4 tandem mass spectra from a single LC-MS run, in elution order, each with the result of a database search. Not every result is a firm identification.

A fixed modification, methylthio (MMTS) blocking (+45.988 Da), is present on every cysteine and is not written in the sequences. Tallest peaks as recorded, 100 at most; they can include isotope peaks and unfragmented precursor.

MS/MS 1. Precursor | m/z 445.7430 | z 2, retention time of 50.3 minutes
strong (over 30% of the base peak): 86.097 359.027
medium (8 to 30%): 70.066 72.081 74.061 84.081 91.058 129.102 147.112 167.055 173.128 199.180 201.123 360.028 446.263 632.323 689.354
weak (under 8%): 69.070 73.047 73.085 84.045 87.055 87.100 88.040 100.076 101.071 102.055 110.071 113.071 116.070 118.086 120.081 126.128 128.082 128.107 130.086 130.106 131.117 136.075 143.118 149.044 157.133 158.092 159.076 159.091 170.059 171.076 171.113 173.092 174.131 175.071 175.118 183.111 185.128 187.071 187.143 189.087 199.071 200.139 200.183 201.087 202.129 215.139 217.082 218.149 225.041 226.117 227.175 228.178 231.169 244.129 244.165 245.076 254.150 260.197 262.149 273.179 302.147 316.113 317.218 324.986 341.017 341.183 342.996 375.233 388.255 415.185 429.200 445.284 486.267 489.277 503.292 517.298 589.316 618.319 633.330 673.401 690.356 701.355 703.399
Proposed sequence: unidentified

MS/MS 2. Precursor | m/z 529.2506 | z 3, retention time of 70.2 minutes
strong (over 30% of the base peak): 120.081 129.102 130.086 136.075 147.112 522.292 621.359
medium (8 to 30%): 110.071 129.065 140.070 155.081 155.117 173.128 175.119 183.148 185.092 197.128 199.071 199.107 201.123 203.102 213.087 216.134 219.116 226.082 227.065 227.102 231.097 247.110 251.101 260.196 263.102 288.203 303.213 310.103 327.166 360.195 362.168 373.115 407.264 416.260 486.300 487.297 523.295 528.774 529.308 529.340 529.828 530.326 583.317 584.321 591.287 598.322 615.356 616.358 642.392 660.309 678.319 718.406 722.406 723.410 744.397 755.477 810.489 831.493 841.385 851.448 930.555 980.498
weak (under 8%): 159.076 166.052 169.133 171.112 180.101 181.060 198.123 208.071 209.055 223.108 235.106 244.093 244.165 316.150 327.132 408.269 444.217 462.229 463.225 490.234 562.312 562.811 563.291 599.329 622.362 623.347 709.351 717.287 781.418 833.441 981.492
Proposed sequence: ENM[+15.9949]SKEETVDFIK, confident
Calculated mass: 1584.7341 Da; Bonds covered: 9 of 12; Source protein: Proteasome subunit beta type-1 (PRE3, P38624)
Fragment ions:
ion	m/z
y1-H2O+	129.10
y4+	522.29
imm. F	120.08
y1+	147.11
y1-NH3+	130.09
y5+	621.36
y6+	722.41
y3+	407.26
y2+	260.20
b2-H2O+	226.08
y4+ isotope	523.30
b3-H2O+	373.12
y7+	851.45
y8+	980.50
y6+ isotope	723.41
b2-NH3+	227.07
int(VDF)	362.17
y5+ isotope	622.36
b3-CH4SO+	327.13
b6-H2O+	717.29
int(TVD)	316.15
b2+	244.09
y7-H2O+	833.44
y3+ isotope	408.27

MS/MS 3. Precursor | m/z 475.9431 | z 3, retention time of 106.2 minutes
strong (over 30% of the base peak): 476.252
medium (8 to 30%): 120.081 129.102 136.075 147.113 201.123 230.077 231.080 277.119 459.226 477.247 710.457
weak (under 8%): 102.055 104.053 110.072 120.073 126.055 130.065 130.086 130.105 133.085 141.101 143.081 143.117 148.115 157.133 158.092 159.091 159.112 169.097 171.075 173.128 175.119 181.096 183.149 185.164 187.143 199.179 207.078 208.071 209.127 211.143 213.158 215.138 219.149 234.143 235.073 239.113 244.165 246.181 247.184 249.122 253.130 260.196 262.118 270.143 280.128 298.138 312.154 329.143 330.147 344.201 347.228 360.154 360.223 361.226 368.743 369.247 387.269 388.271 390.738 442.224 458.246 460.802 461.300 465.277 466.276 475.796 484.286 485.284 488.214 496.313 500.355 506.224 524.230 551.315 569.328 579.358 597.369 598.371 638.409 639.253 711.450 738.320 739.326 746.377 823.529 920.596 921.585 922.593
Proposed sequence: M[+15.9949]SSLAPIILHTVK, confident
Calculated mass: 1424.8061 Da; Bonds covered: 10 of 12; Source protein: AP-3 complex subunit beta (APL6, P46682)
Fragment ions:
ion	m/z
y1+	147.11
y1-H2O+	129.10
y6+	710.46
y5+	597.37
imm. H	110.07
y1-NH3+	130.09
y8+	920.60
y4+	484.29
y2+	246.18
y8++	460.80
b5-CH4SO+	442.22
b2+	235.07
b5+	506.22
y1+ isotope	148.12
y7+	823.53
b5-H2O+	488.21
y5+ isotope	598.37
y3+	347.23
y9++	496.31
y5-H2O+	579.36
a2+	207.08
y8++ isotope	461.30
imm. M	104.05
y4-H2O+	466.28
y1-H2O+ isotope	130.11
int(ILHT)	465.28
b2-CH4SO+	171.08

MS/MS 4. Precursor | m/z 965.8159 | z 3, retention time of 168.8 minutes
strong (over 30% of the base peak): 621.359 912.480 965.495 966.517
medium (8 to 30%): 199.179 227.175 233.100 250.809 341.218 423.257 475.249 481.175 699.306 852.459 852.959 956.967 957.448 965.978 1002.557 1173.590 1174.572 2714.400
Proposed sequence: FSPIPWTANEVFGYINFYQPTYLK, possible
Fragment ions:
ion	m/z
y5+	621.36
y7+	912.48
y9+	1173.59
int(PWTANE)	699.31
y3+	423.26

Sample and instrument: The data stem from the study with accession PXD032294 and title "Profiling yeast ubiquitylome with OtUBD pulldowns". Biological source: Saccharomyces cerevisiae. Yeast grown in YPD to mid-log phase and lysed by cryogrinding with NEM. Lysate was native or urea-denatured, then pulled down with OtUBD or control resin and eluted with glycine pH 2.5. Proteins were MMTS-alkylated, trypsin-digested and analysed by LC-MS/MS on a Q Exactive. Sample details: material: whole cell lysate, affinity pulldown eluate; medium: YPD; time: mid-exponential phase. Proteolysis: trypsin. The instrument in this experiment was Q Exactive.